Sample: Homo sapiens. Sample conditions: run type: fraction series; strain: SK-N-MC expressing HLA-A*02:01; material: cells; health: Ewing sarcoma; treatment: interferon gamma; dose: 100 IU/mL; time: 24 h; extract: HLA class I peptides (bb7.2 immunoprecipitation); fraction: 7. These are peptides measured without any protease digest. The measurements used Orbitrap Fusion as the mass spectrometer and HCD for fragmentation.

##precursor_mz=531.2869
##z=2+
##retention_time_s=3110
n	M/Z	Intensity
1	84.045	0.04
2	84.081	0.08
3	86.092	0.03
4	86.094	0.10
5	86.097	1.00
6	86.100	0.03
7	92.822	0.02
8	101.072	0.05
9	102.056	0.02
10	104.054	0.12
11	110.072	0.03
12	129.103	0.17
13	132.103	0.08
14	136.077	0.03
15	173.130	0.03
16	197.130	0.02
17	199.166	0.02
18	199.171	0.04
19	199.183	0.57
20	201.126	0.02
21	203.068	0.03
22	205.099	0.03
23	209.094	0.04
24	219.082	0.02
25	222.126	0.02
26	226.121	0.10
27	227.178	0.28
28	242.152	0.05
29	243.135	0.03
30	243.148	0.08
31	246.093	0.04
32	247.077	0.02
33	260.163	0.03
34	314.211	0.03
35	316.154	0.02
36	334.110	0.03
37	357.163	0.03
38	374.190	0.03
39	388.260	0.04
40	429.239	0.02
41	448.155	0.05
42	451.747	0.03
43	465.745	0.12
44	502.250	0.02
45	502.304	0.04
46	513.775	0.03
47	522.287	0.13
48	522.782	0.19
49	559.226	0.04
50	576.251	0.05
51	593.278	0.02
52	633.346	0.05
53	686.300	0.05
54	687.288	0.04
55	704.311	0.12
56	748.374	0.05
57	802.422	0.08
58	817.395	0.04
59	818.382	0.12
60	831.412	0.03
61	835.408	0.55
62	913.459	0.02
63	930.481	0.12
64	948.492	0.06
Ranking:
* LLSDMNKQL	confident, 99%
Chemical formula: C45H80N12O15S
Monoisotopic mass: 1060.5587 Da
Mass error: +0.5 ppm
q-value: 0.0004
From protein: Bifunctional 3'-5' exonuclease/ATP-dependent helicase WRN (WRN, Q14191)
Location: 246-254
Species: Homo sapiens
Neutral mass: 1060.559 Da
Stretches of unproven order: none
Marked peaks: 132.103 (y1); 260.163 (y2); 388.260 (y3); 502.304 (y4); 633.346 (y5); 748.374 (y6); 835.408 (y7); 948.492 (y8); 227.178 (b2); 314.211 (b3); 429.239 (b4); 802.422 (b7); 930.481 (b8); 465.745 (b8++); 242.152 (y2-H2O); 243.135 (y2-NH3); 817.395 (y7-H2O); 818.382 (y7-NH3); 913.459 (b8-NH3); 199.183 (a2); 522.287 (precursor-H2O++); 522.782 (precursor-NH3++); 173.130 (internal LS-CO); 201.126 (internal LS); 203.068 (internal SD); 219.082 (internal DM-CO); 243.148 (internal NK); 246.093 (internal MN); 247.077 (internal DM); 316.154 (internal LSD); 334.110 (internal SDM); 374.190 (internal MNK); 448.155 (internal SDMN); 502.250 (internal MNKQ); 84.045 (imm(Q-NH3)); 84.081 (imm(K-NH3)); 86.097 (imm(L/I)); 101.072 (imm(Q)); 104.054 (imm(M))